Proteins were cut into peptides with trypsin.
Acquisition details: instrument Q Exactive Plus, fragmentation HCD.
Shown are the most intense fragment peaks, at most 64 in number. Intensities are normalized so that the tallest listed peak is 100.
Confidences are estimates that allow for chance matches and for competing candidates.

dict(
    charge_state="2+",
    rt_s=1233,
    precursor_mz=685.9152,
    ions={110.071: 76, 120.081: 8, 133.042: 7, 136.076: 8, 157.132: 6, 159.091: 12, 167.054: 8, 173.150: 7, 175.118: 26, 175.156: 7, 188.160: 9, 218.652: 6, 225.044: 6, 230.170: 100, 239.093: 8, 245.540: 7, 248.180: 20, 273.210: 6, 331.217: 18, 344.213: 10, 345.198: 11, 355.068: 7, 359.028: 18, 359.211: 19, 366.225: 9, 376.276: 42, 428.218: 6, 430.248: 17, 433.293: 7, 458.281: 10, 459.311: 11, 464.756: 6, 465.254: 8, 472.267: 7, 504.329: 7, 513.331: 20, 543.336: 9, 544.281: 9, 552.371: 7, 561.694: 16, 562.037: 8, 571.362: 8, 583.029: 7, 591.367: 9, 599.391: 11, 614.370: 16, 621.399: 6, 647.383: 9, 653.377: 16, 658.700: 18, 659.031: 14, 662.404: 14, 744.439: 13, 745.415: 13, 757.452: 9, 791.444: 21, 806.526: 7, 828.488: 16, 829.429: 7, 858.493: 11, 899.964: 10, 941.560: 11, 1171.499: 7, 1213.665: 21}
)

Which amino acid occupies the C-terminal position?
Lysine, i.e. K.

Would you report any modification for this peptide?
Yes. Present: a TMT 6/10/11-plex tag on the N-terminus and a TMT 6/10/11-plex tag on K8.

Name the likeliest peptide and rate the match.
- [TMT6plex]-EAIAMLHK[TMT6plex] [0.99]

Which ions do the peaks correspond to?
230.17 [tag ion]; 110.07 [immonium H]; 376.28 [y1]; 513.33 [y2]; 359.21 [b1]; 331.22 [a1]; 430.25 [b2]; 614.37 [b4]; 828.49 [y5]; 745.42 [b5]; 858.49 [b6]; 757.45 [y4]; 543.34 [b3]

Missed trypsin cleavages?
Missed cleavages: none.

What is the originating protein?
Cohesin subunit SA (STAG2, A0A8V0YJI9), residues 965 to 972.